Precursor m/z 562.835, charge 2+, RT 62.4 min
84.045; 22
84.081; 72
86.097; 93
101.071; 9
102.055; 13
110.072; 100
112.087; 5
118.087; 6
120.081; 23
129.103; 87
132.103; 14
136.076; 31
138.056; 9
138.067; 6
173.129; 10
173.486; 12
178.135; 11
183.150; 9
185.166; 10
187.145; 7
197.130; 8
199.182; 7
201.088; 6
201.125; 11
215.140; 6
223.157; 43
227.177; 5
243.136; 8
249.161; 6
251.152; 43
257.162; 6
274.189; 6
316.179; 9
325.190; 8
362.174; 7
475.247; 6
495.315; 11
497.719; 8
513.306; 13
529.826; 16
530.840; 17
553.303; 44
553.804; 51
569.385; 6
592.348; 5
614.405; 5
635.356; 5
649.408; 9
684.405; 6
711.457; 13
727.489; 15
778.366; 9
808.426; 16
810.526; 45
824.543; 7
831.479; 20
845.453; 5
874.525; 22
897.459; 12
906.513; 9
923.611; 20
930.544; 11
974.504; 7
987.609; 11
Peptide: HLM(+15.99)LQLVRV
Probability: 0.99
Could also be: n/a
Modified residues: oxidation on M3 | Formula: C50H89N15O12S | Calculated mass: 1123.6536 Da | Matched intensity: 41% | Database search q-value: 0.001 | Organism: Homo sapiens | Residues whose order the peaks leave open: Q5-V7
Peak labels: {"110.072": "Imm-H", "86.097": "Imm-L/I", "810.526": "y7-CH4SO", "223.157": "a2", "251.152": "b2", "874.525": "y7", "84.045": "Imm-Q-NH3", "923.611": "y8-CH4SO", "530.840": "parent-CH4SO²⁺", "727.489": "y6", "987.609": "y8", "101.071": "Imm-Q", "257.162": "y2-NH3", "118.087": "y1", "274.189": "y2", "112.087": "Imm-R-NH3", "614.405": "y5"}

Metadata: Organism(s): Homo sapiens. Recorded for this sample: run type: fraction series; strain: SK-N-MC expressing HLA-A*02:01; material: cells; health: Ewing sarcoma; treatment: interferon gamma; dose: 100 IU/mL; time: 24 h; extract: HLA class I peptides (bb7.2 immunoprecipitation); fraction: 9. These peptides were analyzed without prior protease digestion. Mass spectrometer: Orbitrap Fusion. Fragmentation method: HCD.